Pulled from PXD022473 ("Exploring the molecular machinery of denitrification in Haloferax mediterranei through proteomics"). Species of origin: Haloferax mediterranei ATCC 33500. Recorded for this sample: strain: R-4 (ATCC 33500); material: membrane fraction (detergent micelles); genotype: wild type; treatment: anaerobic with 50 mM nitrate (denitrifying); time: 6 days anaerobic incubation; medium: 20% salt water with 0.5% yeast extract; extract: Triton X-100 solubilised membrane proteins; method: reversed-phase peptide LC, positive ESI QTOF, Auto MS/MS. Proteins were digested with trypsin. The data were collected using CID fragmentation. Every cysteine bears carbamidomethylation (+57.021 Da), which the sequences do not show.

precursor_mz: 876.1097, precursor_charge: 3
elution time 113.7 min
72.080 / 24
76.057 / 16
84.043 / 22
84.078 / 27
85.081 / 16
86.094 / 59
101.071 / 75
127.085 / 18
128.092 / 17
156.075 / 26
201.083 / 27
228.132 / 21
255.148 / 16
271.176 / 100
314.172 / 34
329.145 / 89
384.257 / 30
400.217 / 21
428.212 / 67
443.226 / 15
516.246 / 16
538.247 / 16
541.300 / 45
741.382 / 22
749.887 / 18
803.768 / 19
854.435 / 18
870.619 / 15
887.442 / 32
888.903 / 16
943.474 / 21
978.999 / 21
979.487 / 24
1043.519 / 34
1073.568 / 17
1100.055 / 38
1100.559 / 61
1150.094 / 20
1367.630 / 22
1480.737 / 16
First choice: AEQVIEALNTDLADAYVLYHQLH, probability 90%
Mods: none; Calculated mass: 2625.3075 Da; Share of listed intensity explained: 57%; Bond coverage: 7 of 22; From protein: DNA polymerase III subunit beta (dps, I3R581); Protein positions: 26-48; Species: Haloferax mediterranei; Cleavage: one end was not made by the enzyme
Labelled peaks: imm. V 72.080 | imm. E-H2O 84.043 | imm. L/I 86.094 | imm. Q 101.071 | y1 156.075 | b2 201.083 | int. IEA 314.172 | b3 329.145 | a4 400.217 | b4 428.212 | b5 541.300 | b7 741.382 | y16++ 943.474 | y17++ 978.999 | y18++ 1043.519 | y19++ 1100.055 | y19++ M+1 1100.559